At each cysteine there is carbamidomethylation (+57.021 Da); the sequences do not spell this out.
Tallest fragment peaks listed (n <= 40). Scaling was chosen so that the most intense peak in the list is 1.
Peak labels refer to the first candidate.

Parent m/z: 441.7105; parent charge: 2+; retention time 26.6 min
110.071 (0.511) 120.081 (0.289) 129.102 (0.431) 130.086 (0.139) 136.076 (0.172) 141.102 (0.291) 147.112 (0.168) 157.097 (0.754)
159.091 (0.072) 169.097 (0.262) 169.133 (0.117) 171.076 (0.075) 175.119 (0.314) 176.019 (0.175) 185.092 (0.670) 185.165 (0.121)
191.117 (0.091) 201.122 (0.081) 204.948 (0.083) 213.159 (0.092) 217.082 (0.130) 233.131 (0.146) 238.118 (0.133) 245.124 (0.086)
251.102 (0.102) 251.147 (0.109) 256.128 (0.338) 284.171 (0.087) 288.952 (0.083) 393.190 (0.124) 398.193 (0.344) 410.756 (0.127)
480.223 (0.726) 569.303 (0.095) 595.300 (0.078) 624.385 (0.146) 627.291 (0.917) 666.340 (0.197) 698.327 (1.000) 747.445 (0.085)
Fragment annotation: Imm-F 120.08, internal PA-CO 141.10, a2 157.10, internal PA 169.10, y1 175.12, b2 185.09, b3-H2O 238.12, y2-NH3 245.12, b3 256.13, y3 393.19, y7 2+ 398.19, y4 480.22, y5 627.29, y6 698.33
Best candidate: SPAFSMSR (near certain)
Chemical formula: C37H59N11O12S
Monoisotopic mass: 881.4065 Da
Explained intensity: 63%
Protein match: Protein STPG3 (STPG3, Q8N7X2)
Protein's organism: Homo sapiens
Neutral mass: 881.406 Da
Stretches of unproven order: M6-S7

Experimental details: The sample was obtained from Homo sapiens. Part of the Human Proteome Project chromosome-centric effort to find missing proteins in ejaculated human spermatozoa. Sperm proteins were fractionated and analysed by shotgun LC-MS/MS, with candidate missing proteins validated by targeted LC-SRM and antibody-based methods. Experimental condition: material: ejaculated spermatozoa. Proteins were proteolysed with trypsin. Fragmentation was done with HCD.